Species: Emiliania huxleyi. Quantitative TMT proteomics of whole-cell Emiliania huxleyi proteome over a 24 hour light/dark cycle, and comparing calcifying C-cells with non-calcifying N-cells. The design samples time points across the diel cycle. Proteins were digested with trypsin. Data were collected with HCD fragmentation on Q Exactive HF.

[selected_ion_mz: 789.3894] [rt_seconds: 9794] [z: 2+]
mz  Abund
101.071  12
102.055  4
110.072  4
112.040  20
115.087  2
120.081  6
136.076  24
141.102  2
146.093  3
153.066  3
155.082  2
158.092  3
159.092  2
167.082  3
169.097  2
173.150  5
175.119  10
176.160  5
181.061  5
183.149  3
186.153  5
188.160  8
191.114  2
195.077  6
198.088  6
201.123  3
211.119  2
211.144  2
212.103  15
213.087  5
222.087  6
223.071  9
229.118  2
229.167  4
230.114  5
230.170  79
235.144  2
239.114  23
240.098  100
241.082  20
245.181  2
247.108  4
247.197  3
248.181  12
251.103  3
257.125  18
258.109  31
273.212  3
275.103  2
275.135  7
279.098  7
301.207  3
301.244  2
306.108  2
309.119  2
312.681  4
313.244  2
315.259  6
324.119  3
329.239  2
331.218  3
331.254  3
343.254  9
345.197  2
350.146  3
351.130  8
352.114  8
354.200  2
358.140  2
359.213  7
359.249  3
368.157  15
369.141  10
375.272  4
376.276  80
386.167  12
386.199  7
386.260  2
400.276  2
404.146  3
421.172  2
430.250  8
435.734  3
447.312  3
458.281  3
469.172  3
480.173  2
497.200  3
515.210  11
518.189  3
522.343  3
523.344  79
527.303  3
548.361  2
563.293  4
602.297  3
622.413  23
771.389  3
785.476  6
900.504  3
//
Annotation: y1 = 376.276 | y2 = 523.344 | y3 = 622.413 | y4 = 785.476 | y5 = 900.504 | b2 = 258.109 | b3 = 386.167 | b4 = 515.210 | y1-NH3 = 359.249 | b2-H2O = 240.098 | b2-NH3 = 241.082 | b3-H2O = 368.157 | b3-NH3 = 369.141 | b4-H2O = 497.200 | a1 = 102.055 | a2 = 230.114 | YD-CO internal = 251.103 | QQ internal = 257.125 | YD internal = 279.098 | QEY internal = 421.172 | imm Q = 101.071 | imm F = 120.081 | imm Y = 136.076 | cleaved tag = 230.170
Rank 1: [+42.0106]-SQQEYDYVFK[+229.1629] (99%)
Modified residues: acetylation on the N-terminus and a TMT 6/10/11-plex tag on K10
Theoretical neutral mass: 1576.7612 Da
Mass error: +1.9 ppm
Backbone bonds with an ion: 8 of 9